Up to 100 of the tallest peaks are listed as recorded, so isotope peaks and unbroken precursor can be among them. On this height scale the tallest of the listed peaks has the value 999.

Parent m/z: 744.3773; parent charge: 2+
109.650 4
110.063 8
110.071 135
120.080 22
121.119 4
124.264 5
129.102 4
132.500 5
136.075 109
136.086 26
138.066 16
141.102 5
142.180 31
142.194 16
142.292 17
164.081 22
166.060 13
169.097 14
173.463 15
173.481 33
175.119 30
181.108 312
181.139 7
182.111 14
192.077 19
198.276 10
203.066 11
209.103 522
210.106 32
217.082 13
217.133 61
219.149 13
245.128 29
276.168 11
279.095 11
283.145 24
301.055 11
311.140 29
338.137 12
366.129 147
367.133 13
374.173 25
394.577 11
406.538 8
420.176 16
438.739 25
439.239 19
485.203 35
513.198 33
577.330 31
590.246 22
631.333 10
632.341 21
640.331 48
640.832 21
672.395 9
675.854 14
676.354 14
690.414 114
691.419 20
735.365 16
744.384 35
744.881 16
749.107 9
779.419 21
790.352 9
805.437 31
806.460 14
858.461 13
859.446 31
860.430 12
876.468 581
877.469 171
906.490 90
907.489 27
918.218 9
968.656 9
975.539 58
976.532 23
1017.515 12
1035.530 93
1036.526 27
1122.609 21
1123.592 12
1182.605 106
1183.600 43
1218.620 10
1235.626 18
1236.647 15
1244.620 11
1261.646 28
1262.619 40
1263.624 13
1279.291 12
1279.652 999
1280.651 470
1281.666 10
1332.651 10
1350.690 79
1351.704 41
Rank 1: HAPFETDISTLTR, 99%
Modified residues: none
Calculated monoisotopic mass: 1486.7416 Da
Error: -1.0 ppm
Share of listed intensity explained: 65%
Backbone bonds with an ion: 10 of 12
Protein: Fructose-1,6-bisphosphatase 1 (Fbp1, Q9QXD6)
Organism: Mus musculus
Measured neutral mass: 1486.740 Da
Peptide ends: one end was not made by the enzyme
Fragment ions: 110.071 immonium H, 120.080 immonium F, 141.102 int(AP-CO), 169.097 int(AP), 175.119 y1, 181.108 a2, 182.111 a2 13C, 209.103 b2, 210.106 b2 13C, 217.082 int(TD), 217.133 int(PF-CO), 245.128 int(PF), 276.168 y2, 374.173 int(PFE), 577.330 y5, 590.246 int(PFETD), 640.331 y11^2, 640.832 y11^2 13C, 675.854 y12^2, 676.354 y12^2 13C, 690.414 y6, 691.419 y6 13C, 805.437 y7, 906.490 y8, 907.489 y8 13C, 1017.515 y9-H2O, 1035.530 y9, 1036.526 y9 13C, 1182.605 y10, 1183.600 y10 13C, 1261.646 y11-H2O, 1262.619 y11-NH3, 1263.624 y11-NH3 13C, 1279.652 y11, 1280.651 y11 13C, 1350.690 y12, 1351.704 y12 13C

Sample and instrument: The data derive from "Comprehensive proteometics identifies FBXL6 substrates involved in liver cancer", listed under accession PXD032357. This sample is of Mus musculus origin. The sample: material: liver tissue; health: tumour-adjacent tissue. Enzyme: trypsin. Instrument: Orbitrap Fusion; fragmentation: HCD.